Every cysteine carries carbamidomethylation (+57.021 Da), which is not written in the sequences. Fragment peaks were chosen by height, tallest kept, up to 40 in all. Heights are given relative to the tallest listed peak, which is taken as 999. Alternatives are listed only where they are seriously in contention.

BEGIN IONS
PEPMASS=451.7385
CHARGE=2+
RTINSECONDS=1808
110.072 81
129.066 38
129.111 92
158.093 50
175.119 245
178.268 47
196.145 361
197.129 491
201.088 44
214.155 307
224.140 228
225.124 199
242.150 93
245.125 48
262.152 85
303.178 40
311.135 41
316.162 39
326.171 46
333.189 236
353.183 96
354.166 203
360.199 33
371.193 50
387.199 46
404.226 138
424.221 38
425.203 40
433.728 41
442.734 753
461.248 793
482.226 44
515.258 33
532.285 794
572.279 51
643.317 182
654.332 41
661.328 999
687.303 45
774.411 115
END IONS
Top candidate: QLEAGAASR, almost certain, 99%
Molecular formula: C36H63N13O14; Backbone bonds with an ion: 8 of 8; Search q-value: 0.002; Species: Rhizobium etli; Termini: one end was not made by the enzyme; Residues the ladder does not order: none
Ions assigned:
m/z 129.066: internal AG
m/z 158.093: y1-NH3
m/z 175.119: y1
m/z 201.088: internal EA
m/z 214.155: a2
m/z 224.140: b2-H2O
m/z 225.124: b2-NH3
m/z 242.150: b2
m/z 245.125: y2-NH3
m/z 262.152: y2
m/z 316.162: y3-NH3
m/z 333.189: y3
m/z 353.183: b3-H2O
m/z 354.166: b3-NH3
m/z 371.193: b3
m/z 387.199: y4-NH3
m/z 404.226: y4
m/z 424.221: b4-H2O
m/z 425.203: b4-NH3
m/z 442.734: precursor-H2O²⁺
m/z 461.248: y5
m/z 482.226: b5-NH3
m/z 515.258: y6-NH3
m/z 532.285: y6
m/z 643.317: y7-H2O
m/z 661.328: y7
m/z 774.411: y8

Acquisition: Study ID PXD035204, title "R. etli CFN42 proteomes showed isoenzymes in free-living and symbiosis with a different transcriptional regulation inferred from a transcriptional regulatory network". The sample analysed here came from Rhizobium etli CFN 42. Recorded for this sample: strain: CFN42; material: free-living cells; setting: free-living culture; time: 6 h growth; medium: minimal medium with ammonium chloride and succinate. Protease used: trypsin. The spectra come from LTQ, and fragmentation was by HCD.